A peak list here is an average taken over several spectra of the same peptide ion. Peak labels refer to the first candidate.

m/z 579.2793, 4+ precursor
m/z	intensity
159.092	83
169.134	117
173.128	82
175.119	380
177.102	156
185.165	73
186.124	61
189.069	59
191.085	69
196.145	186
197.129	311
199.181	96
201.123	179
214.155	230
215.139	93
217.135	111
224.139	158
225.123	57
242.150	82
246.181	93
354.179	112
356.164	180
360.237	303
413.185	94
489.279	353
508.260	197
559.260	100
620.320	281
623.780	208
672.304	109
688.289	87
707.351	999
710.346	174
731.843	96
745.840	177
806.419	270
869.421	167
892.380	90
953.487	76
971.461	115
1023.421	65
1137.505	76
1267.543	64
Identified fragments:
175.119,y1 +R
360.237,y3 +GK
489.279,y4 +E
620.320,y5 +M
707.351,y6 +S
354.179,y6^2
806.419,y7 +V
953.487,y8 +F
869.421,y15^2
971.461,y17^2 +GF
242.150,b2 +QL
224.139,b2-18
225.123,b2-17
356.164,b3-17
413.185,b4-17
623.780,b11-18^2
672.304,b12-18^2
745.840,b13-18^2
214.155,a2
186.124,int. GK
189.069,int. MG
Possible peptides:
1. QLMGFGETRDEPFVSMEGKR	very strong, 99%
Explained intensity: 63%

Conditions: The sample derives from Escherichia coli. The technique used to fragment the peptides was HCD.